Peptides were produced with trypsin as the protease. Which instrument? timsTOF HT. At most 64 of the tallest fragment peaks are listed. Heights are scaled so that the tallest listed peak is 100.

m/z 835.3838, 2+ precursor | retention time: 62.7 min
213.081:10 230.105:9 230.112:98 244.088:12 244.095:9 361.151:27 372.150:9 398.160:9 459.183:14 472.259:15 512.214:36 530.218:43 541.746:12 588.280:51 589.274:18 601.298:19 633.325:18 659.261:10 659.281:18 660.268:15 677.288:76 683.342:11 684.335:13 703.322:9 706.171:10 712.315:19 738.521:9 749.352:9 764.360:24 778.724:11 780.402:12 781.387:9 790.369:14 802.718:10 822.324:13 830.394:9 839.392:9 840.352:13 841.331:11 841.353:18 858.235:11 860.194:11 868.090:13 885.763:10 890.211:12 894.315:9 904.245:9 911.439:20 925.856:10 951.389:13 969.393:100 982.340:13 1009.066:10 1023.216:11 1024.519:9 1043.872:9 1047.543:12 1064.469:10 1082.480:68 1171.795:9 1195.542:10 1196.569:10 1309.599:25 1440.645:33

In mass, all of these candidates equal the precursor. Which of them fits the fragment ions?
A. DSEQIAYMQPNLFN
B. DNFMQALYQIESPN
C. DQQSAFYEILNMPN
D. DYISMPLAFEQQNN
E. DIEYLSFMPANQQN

Option C, DQQSAFYEILNMPN.

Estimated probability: 0.99
Fragment matches: 230.112 -> y2 | 361.151 -> y3 | 588.280 -> y5 | 830.394 -> y7 | 244.095 -> b2 | 372.150 -> b3 | 459.183 -> b4 | 530.218 -> b5 | 677.288 -> b6 | 840.352 -> b7 | 969.393 -> b8 | 1082.480 -> b9 | 1195.542 -> b10 | 1309.599 -> b11 | 1440.645 -> b12 | 684.335 -> y6-NH3 | 512.214 -> b5-H2O | 659.281 -> b6-H2O | 660.268 -> b6-NH3 | 951.389 -> b8-H2O | 1064.469 -> b9-H2O | 472.259 -> int. ILNM